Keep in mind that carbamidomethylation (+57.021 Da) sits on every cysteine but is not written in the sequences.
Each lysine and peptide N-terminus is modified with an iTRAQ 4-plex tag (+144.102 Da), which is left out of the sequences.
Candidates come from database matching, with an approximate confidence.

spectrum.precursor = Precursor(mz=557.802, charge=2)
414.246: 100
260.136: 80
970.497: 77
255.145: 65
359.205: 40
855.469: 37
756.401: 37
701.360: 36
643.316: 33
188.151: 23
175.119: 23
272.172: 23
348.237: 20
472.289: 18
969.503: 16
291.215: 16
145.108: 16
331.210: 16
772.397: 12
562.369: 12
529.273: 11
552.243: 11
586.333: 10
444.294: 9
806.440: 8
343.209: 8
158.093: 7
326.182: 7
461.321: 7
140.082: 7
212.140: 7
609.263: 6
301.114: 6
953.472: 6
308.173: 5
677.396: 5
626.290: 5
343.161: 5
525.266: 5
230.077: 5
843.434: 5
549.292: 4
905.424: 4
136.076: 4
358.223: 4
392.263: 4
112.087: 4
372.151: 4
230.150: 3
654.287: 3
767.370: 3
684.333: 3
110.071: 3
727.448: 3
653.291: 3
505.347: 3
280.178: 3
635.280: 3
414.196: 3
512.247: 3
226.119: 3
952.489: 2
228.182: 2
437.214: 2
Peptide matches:
  DVLNDAAPR, very strong, 99%
PTMs: only the fixed ones; Explained intensity: 69%; From protein: Glutamine--tRNA ligase (Qars1, Q8BML9); Position in protein: 559-567; Species: Mus musculus; Precursor neutral mass: 1113.589 Da; Order not fixed by the main ion series: none
Marked peaks: 175.119 is y1 +R | 272.172 is y2 +P | 343.209 is y3 +A | 414.246 is y4 +A | 529.273 is y5 +D | 643.316 is y6 +N | 756.401 is y7 +L | 855.469 is y8 +V | 260.136 is b1 +D | 359.205 is b2 +V | 472.289 is b3 +L | 586.333 is b4 +N | 701.360 is b5 +D | 772.397 is b6 +A | 843.434 is b7 +A | 158.093 is y1-NH3 | 255.145 is y2-NH3 | 326.182 is y3-NH3 | 512.247 is y5-NH3 | 626.290 is y6-NH3 | 684.333 is b5-NH3 | 331.210 is a2 | 444.294 is a3 | 549.292 is prec-NH3^2+ | 230.077 is int ND | 301.114 is int NDA | 343.161 is int LND | 372.151 is int NDAA | 414.196 is int LNDA | 112.087 is immonium R-NH3 | 145.108 is whole tag

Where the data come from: The sample under study is from Mus musculus. Sample conditions: material: sperm; itraq mix: Cmtm4 knockout and wild type. Enzyme: trypsin. Acquisition instrument: Q Exactive.